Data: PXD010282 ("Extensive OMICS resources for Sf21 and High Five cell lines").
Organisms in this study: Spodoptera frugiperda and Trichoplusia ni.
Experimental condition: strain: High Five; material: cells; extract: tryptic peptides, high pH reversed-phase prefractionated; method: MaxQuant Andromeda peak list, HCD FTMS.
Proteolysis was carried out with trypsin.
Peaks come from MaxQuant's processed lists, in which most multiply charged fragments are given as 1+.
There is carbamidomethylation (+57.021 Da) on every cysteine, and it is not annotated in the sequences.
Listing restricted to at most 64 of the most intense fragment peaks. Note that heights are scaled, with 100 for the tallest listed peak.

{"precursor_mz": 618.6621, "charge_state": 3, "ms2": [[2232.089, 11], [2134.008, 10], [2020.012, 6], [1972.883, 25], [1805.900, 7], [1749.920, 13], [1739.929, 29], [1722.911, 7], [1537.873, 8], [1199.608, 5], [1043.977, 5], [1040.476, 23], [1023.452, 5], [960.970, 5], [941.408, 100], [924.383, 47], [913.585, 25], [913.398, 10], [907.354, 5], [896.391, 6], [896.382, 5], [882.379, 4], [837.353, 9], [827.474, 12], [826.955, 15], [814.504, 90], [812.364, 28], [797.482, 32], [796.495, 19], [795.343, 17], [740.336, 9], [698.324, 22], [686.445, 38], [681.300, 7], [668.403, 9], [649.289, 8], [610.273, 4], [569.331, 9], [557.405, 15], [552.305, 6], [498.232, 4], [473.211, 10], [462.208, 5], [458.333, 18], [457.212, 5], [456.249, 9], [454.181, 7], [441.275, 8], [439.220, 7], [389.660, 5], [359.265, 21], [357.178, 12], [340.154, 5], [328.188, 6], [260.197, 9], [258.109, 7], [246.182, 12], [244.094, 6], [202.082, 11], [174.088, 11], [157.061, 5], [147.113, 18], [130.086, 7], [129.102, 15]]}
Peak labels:
147.113  y1+
246.182  y2+
359.265  y3+
458.333  y4+
557.405  y5+
686.445  y6+
814.504  y7+
1537.873  y13+
826.955  y14++
1739.929  y15+
202.082  b2+
473.211  b4+
698.324  b6+
812.364  b7+
941.408  b8+
1040.476  b9+
649.289  b11++
129.102  y1-H2O+
130.086  y1-NH3+
796.495  y7-H2O+
797.482  y7-NH3+
1722.911  y15-NH3+
681.300  b6-NH3+
795.343  b7-NH3+
924.383  b8-NH3+
1023.452  b9-NH3+
174.088  a2+
244.094  int NE
258.109  int QE
328.188  int EVV
357.178  int EVQ
441.275  int EVVL
456.249  int VQEV
Best candidate: NSDRPQNEVQEVVLVK (prob. 0.99)
Chemical formula: C78H132N24O28 | Share of listed intensity explained: 73% | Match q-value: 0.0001 | Source protein: Secernin-3 (LOC113495543, A0A7E5VP53) | Position in protein: 29-44 | Organism: Trichoplusia ni | Precursor neutral mass: 1852.964 Da | Residues whose order the peaks leave open: P5-Q6